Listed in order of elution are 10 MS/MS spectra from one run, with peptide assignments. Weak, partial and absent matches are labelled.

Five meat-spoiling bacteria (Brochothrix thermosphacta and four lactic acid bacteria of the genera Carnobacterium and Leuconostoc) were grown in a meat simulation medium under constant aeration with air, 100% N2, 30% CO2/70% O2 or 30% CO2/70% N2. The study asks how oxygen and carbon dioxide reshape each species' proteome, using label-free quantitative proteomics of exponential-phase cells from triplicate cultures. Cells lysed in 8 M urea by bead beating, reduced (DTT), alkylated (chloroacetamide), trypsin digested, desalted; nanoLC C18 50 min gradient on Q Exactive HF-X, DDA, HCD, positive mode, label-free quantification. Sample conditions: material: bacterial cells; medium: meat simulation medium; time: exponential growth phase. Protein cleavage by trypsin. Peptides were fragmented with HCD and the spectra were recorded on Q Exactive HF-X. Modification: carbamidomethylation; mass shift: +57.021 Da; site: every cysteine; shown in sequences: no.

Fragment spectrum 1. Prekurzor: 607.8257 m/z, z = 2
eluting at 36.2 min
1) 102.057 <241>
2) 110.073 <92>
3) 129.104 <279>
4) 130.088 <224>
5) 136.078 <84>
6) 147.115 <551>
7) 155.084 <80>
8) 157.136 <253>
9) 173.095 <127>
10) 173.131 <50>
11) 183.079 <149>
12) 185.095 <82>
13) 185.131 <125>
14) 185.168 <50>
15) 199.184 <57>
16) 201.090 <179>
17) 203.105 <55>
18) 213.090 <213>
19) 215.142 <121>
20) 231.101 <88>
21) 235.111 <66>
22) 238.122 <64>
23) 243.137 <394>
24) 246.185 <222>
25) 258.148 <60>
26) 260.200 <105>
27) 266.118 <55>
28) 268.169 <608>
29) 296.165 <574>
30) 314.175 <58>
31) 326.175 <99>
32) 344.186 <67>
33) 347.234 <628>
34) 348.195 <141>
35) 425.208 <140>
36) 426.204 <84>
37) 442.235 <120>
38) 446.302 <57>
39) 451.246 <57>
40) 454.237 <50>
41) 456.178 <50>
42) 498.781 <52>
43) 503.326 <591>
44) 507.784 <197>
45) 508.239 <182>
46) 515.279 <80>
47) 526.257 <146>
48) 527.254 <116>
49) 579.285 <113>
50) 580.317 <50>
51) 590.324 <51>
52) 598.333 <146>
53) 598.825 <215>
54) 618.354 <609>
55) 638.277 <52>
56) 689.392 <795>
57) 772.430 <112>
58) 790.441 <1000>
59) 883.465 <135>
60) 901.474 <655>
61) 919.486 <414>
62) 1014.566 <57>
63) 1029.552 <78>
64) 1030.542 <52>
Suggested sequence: EAIE(-18.01)TADGVTVK, probable
Cleavages seen: 10 of 11
Order taken from the database: E1-A2
Peak labels:
- a1, 102.06
- y1-H2O, 129.10
- y1-NH3, 130.09
- y1, 147.12
- AI-CO internal, 157.14
- a2, 173.10
- b2-H2O, 183.08
- E(-18.01)T-CO internal, 185.10
- AI internal, 185.13
- b2, 201.09
- E(-18.01)T internal, 213.09
- y2, 246.19
- GVT internal, 258.15
- b3-H2O, 296.17
- b3, 314.18
- IE(-18.01)T internal, 326.18
- y3, 347.23
- b4, 425.21
- y9-H2O(2+), 442.24
- y4, 446.30
- y10-H2O(2+), 498.78
- y5, 503.33
- y10(2+), 507.78
- b5, 526.26
- b6-H2O, 579.29
- precursor-H2O(2+), 598.83
- y6, 618.35
- y7, 689.39
- y8-H2O, 772.43
- y8, 790.44
- y9-H2O, 883.47
- y9, 901.47
- y10, 1014.57

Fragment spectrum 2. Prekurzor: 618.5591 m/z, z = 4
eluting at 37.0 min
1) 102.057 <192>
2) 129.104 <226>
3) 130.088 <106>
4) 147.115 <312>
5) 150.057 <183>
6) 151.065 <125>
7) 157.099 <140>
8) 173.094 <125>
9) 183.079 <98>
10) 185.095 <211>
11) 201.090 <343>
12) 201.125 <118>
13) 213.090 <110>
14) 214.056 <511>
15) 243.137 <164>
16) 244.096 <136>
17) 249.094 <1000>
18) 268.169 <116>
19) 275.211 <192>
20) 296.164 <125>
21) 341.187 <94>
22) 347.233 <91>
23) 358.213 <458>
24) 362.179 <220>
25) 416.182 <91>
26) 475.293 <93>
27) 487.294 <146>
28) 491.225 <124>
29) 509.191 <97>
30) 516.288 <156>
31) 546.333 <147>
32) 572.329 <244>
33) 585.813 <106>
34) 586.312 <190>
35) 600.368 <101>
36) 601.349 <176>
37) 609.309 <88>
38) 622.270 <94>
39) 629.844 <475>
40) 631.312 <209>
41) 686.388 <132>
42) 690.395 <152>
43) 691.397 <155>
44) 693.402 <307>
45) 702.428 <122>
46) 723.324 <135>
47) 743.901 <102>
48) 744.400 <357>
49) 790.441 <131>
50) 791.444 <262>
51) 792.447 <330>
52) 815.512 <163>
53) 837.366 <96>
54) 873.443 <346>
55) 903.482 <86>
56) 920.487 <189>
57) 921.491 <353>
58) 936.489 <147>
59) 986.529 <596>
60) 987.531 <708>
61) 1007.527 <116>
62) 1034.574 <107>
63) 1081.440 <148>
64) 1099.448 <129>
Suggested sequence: EMEHLTNEDIDGDGVISKPDKK via the M+1 peak, probable
Cleavages seen: 9 of 21
Order taken from the database: E1-E8, G12-V15, S17-K18, P19-D20
Peak labels:
- a1, 102.06
- y1-H2O, 129.10
- y1-NH3, 130.09
- y1, 147.12
- y2, 275.21
- KPD internal, 341.19
- y4, 487.29
- b4-H2O, 509.19
- y11(2+), 572.33
- b5-H2O, 622.27
- y12(2+), 629.84
- y13(2+), 686.39
- y6, 702.43
- b6-H2O, 723.32
- y14(2+), 743.90
- y14(2+) isotope, 744.40
- y7, 815.51
- b7-H2O, 837.37
- b9-H2O, 1081.44
- b9, 1099.45

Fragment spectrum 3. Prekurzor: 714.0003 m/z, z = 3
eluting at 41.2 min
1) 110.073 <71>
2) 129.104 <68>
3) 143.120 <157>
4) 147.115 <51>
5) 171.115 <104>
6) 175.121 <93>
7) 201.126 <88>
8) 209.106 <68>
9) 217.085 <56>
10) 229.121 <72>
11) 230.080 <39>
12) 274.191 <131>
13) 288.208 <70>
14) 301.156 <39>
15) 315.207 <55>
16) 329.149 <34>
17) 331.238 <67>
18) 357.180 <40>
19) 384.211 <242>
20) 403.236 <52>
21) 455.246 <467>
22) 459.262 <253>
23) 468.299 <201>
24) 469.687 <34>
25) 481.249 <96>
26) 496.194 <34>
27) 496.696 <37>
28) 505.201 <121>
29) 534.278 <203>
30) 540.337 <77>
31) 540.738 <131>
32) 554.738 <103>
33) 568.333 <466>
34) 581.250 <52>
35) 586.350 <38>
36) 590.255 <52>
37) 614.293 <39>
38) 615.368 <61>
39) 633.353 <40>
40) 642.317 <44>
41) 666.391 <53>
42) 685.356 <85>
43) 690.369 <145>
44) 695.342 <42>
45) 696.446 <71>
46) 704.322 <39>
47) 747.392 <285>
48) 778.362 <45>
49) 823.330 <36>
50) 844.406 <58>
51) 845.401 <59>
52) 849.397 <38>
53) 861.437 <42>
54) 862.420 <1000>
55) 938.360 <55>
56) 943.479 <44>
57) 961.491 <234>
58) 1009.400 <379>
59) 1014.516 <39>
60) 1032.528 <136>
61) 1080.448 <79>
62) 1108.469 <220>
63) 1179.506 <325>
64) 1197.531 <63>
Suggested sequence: TDNPEHEDAVAVN(+0.98)GGVMEVR, confident
Cleavages seen: 14 of 19
Order taken from the database: T1-D2, N3-E7
Peak labels:
- H immonium, 110.07
- AV-CO internal, 143.12
- AV internal, 171.12
- y1, 175.12
- EV-CO internal, 201.13
- b2, 217.09
- EV internal, 229.12
- DN internal, 230.08
- y2, 274.19
- VN(+0.98)GG internal, 329.15
- DAVA internal, 357.18
- y3, 403.24
- b8(2+), 469.69
- y9(2+), 481.25
- b9-H2O(2+), 496.19
- b9-H2O(2+) isotope, 496.70
- b9(2+), 505.20
- y4, 534.28
- b10(2+), 554.74
- b11-H2O(2+), 581.25
- b11(2+), 590.26
- y5, 633.35
- y6, 690.37
- y7, 747.39
- b7, 823.33
- y8-H2O, 844.41
- y8-NH3, 845.40
- y8, 862.42
- b8, 938.36
- y9-H2O, 943.48
- y9, 961.49
- b9, 1009.40
- y10-H2O, 1014.52
- y10, 1032.53
- b10, 1108.47
- b11, 1179.51

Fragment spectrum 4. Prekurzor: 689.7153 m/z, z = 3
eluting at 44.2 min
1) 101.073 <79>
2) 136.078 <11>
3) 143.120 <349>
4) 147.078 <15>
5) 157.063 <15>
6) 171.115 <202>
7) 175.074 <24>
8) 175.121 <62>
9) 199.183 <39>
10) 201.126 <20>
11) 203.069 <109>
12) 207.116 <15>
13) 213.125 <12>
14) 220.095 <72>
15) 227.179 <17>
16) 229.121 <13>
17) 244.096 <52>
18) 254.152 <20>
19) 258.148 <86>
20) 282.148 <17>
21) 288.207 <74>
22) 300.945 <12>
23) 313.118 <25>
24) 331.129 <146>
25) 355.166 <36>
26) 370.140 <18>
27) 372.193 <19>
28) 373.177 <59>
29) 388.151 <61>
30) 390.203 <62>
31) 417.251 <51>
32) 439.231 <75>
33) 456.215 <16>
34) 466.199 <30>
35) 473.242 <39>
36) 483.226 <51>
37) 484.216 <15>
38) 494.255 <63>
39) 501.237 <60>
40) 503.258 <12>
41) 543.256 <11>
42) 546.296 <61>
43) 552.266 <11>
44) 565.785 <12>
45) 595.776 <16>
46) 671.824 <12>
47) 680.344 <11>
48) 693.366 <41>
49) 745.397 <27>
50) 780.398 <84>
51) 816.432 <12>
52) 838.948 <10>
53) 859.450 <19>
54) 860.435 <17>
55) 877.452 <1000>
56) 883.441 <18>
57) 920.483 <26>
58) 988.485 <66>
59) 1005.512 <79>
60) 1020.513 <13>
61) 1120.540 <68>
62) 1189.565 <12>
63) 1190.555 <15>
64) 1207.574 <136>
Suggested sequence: not identified

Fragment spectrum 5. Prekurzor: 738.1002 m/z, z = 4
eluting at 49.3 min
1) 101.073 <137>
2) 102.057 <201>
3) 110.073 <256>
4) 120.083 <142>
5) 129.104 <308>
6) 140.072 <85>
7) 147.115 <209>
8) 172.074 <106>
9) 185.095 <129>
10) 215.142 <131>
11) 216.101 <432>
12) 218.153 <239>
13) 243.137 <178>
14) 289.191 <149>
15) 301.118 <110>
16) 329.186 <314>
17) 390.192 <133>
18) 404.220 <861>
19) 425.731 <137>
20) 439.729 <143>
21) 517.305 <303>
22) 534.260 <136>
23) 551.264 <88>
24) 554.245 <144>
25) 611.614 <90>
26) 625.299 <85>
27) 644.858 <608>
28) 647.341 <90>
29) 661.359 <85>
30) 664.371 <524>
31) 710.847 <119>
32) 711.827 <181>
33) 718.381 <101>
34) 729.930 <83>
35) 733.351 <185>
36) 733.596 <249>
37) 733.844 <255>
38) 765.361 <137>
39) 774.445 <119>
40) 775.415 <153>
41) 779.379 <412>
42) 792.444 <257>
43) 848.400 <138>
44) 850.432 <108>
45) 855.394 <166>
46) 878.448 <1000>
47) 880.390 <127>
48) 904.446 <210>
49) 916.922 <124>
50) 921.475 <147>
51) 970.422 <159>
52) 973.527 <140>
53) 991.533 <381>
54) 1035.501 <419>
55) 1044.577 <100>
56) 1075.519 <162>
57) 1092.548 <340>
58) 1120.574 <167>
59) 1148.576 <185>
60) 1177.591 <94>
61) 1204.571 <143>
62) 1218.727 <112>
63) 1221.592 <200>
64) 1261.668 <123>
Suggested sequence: QTGNEN(+0.98)MIILHCLPAFHDTETEYGR via the M+2 peak, possible / QTGN(+0.98)ENMIILHCLPAFHDTETEYGR via the M+2 peak, unlikely / Q(+0.98)TGNENMIILHCLPAFHDTETEYGR via the M+2 peak, unlikely
Peak labels under the best match:
- a1, 101.07
- E immonium, 102.06
- H immonium, 110.07
- F immonium, 120.08
- y9(2+), 554.25
- y15(3+), 611.61
- y5, 625.30
- y12(2+), 711.83
- y7, 855.39
- y15(2+), 916.92
- y8, 970.42

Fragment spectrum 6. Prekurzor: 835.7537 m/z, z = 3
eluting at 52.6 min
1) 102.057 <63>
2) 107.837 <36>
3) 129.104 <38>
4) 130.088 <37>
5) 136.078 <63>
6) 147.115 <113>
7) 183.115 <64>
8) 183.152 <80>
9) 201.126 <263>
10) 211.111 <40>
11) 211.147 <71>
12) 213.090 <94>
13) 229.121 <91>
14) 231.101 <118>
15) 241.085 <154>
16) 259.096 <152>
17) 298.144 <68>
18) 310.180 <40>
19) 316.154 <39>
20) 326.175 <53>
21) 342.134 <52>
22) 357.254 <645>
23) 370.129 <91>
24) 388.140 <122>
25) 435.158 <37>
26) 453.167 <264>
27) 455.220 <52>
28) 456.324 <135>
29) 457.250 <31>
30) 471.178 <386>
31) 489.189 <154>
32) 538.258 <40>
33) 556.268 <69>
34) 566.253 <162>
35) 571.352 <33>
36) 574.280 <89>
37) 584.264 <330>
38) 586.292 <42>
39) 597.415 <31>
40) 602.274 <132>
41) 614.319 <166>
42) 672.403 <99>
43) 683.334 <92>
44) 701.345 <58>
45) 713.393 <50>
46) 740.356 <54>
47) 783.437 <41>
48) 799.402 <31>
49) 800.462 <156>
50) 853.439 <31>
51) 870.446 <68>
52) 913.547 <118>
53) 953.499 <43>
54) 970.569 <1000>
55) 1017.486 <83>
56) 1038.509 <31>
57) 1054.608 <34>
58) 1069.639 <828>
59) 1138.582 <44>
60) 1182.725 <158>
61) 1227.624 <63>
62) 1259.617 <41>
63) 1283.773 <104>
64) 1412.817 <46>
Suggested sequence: EVSLGYQHVYTPIM(+15.99)ANVEFYK via the M+1 peak, confident
Cleavages seen: 11 of 20
Order taken from the database: E1-V2, G5-T11, P12-I13, N16-V17
Peak labels:
- a1, 102.06
- y1-H2O, 129.10
- y1-NH3, 130.09
- Y immonium, 136.08
- y1, 147.12
- a2, 201.13
- b2-H2O, 211.11
- b2, 229.12
- b3-H2O, 298.14
- y2, 310.18
- b3, 316.15
- y3, 457.25
- y4, 586.29
- y10(2+), 614.32
- y6, 799.40
- y7, 870.45
- y8, 1017.49
- y17(2+), 1038.51
- y19(2+), 1138.58
- y10, 1227.62
- b11-H2O, 1259.62

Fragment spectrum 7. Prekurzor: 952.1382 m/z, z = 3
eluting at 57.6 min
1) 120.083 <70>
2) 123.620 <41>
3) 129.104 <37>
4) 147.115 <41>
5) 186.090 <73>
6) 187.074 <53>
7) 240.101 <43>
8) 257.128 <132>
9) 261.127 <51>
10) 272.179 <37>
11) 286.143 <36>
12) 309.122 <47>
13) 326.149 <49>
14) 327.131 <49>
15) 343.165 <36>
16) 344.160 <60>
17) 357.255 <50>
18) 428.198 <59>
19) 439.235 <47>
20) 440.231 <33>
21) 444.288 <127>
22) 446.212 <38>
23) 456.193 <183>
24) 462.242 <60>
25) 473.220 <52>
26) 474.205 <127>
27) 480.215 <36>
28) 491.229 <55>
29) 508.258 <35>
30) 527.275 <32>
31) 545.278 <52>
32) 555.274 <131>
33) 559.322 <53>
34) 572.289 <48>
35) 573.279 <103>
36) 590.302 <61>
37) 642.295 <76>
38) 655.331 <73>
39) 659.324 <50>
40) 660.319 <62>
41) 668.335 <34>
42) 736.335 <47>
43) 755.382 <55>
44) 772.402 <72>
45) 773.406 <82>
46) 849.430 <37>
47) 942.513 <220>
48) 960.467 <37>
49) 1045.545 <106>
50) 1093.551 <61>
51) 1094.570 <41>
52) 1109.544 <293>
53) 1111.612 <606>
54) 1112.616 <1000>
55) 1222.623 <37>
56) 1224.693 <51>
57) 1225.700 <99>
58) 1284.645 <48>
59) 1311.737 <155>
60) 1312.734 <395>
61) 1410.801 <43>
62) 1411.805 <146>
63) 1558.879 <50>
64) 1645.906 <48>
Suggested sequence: ADVGSEN(+0.98)VMYIHTTLIPYLNAAGEM(+15.99)K, possible / ADVGSENVMYIHTTLIPYLNAAGEM(+15.99)K via the M+1 peak, possible
A deamidated peptide is hard to tell from a heavier isotope of the unmodified one.
Peak labels under the best match:
- y1-H2O, 129.10
- y1, 147.12
- b2, 187.07
- b3, 286.14
- b4, 343.17
- y4, 480.22
- y10(2+), 555.27
- y7, 736.34
- y8, 849.43
- y10-CH4SO, 1045.55
- y10, 1109.54
- y11, 1222.62

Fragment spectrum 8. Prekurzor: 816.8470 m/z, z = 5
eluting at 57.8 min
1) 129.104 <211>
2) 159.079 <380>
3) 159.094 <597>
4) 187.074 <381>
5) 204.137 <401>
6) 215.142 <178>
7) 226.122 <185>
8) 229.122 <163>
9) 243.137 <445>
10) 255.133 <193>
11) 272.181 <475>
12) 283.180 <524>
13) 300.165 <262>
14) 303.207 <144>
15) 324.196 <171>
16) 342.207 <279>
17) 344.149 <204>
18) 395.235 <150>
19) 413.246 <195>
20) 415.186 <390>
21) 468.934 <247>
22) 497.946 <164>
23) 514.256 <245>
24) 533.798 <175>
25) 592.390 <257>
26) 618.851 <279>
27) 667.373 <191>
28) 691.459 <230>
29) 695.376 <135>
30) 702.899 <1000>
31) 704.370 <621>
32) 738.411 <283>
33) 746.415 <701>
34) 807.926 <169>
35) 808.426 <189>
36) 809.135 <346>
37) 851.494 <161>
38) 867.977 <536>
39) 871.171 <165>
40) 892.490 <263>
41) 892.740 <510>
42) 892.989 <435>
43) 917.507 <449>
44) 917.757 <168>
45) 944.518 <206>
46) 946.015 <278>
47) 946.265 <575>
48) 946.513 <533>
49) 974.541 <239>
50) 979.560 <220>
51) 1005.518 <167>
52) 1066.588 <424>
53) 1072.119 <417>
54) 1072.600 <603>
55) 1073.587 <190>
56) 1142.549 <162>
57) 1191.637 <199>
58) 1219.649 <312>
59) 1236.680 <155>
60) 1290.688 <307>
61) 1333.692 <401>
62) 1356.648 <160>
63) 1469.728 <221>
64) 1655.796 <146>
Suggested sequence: N(+0.98)AIDVGSRPWGESVWPGKPVLVGSVSPAGISGALANHQIR, probable
Cleavages seen: 16 of 39
Order taken from the database: N1-A2, I3-D4, G6-V14, P16-K18, P19-L21, G23-V25, P27-A28, G29-I30, G32-A33, N36-R40
Peak labels:
- a2, 159.08
- W immonium, 159.09
- b2, 187.07
- PAG internal, 226.12
- ID internal, 229.12
- PGK internal, 283.18
- b4, 415.19
- y14(3+), 468.93
- y15(3+), 497.95
- b5, 514.26
- y10(2+), 533.80
- PGKPVL internal, 592.39
- y12(2+), 618.85
- y5, 667.37
- y14(2+), 702.90
- y6, 738.41
- y15(2+), 746.42
- y25(3+), 809.14
- y7, 851.49
- y18(2+), 867.98
- y26(3+), 871.17
- y19(2+), 917.51
- y9, 979.56
- y10, 1066.59
- y22(2+), 1072.12
- b14, 1469.73
- b15, 1655.80

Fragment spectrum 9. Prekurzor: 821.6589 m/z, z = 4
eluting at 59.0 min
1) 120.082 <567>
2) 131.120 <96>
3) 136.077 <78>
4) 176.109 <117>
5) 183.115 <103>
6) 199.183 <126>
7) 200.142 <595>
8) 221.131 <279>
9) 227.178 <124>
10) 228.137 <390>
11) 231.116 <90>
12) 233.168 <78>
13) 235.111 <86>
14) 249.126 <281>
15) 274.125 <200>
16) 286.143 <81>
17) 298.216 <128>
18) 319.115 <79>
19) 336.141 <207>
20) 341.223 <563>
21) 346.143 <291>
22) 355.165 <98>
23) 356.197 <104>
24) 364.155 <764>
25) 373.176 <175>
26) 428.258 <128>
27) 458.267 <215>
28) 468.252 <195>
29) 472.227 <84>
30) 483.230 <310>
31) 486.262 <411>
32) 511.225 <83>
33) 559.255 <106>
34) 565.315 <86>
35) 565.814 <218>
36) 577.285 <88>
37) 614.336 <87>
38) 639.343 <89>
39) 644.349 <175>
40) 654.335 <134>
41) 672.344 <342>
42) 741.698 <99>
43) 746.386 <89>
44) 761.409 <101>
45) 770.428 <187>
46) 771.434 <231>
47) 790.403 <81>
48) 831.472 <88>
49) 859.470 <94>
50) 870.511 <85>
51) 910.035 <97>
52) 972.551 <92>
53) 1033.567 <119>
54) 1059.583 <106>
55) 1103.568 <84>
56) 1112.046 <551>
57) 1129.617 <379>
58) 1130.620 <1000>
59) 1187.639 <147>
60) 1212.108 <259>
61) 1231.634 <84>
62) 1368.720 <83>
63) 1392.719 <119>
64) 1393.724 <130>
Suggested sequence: NLIDSM(+15.99)GITVPVALHLDHGDYEDALECIR via the M+1 peak, possible
Peak labels:
- Y immonium, 136.08
- a2, 200.14
- b2, 228.14
- b3, 341.22
- y4, 577.29
- y19(3+), 741.70
- y6, 761.41
- y19(2+), 1112.05
- y21(2+), 1212.11

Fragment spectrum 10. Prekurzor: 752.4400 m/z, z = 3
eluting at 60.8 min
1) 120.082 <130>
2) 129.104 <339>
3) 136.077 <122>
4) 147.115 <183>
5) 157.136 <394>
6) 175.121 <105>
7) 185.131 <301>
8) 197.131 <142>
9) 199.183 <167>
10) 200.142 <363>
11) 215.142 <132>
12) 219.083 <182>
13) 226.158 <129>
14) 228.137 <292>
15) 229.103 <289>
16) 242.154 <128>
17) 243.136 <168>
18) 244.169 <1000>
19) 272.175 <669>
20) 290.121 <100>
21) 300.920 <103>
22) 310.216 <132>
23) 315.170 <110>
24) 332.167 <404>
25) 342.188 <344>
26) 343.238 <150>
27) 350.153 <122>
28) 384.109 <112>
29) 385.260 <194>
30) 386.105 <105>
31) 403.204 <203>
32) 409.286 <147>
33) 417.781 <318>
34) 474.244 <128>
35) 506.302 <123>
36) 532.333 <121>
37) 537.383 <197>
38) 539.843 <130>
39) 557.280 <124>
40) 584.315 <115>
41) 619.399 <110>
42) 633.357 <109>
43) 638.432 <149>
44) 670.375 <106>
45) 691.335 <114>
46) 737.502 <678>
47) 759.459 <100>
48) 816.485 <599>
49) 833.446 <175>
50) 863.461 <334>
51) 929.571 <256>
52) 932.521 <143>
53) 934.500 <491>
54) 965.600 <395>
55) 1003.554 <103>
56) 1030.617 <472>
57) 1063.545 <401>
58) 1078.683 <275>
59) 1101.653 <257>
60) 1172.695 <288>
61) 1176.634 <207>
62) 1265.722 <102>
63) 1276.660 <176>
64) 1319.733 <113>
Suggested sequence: SLKPVLVPMLIEAN(+0.98)EIYVPK via the M+1 peak, probable
Cleavages seen: 12 of 19
Order taken from the database: S1-L6, N14-I16
Peak labels:
- y1-H2O, 129.10
- Y immonium, 136.08
- y1, 147.12
- y2-H2O, 226.16
- y2, 244.17
- PVL internal, 310.22
- PML internal, 342.19
- y3, 343.24
- PVLV internal, 409.29
- b8(2+), 417.78
- y4, 506.30
- b10(2+), 539.84
- PMLIE internal, 584.32
- b6, 638.43
- b7, 737.50
- y7, 863.46
- y8, 934.50
- b9, 965.60
- y9, 1063.55
- b10, 1078.68
- y10, 1176.63